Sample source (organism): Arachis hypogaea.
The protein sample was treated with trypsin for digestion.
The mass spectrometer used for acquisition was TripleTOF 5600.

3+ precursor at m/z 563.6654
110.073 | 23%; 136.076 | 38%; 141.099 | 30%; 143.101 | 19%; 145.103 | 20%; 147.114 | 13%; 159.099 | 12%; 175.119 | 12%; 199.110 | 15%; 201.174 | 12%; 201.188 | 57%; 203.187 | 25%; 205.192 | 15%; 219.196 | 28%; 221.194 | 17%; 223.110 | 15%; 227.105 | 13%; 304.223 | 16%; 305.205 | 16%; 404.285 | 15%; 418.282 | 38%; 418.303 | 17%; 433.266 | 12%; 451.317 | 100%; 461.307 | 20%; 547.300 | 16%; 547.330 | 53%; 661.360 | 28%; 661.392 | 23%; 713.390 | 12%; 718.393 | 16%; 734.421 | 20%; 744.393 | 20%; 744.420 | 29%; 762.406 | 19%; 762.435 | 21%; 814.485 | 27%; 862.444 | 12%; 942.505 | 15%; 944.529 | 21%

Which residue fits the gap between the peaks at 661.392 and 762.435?
Observed difference: 101.043. Matching residue: threonine (T). Residue mass: 101.048.

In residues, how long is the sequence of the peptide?
The peptide has 9 residues.

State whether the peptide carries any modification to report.
Yes - an iTRAQ 8-plex tag on the N-terminus and an iTRAQ 8-plex tag on K9.

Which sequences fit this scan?
(+304.21)-LENTISYIK(+304.21)
Reliability: 99%

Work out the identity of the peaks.
451.317,y1
814.485,y4
418.303,b1
547.330,b2
661.392,b3
762.435,b4
744.420,b4-18
944.529,b6-18
136.076,imm Y

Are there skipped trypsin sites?
None were missed.

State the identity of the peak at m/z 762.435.
Ion: b4. m/z: 762.435. Corresponds to the first 4 residues (LENT), charge 1+.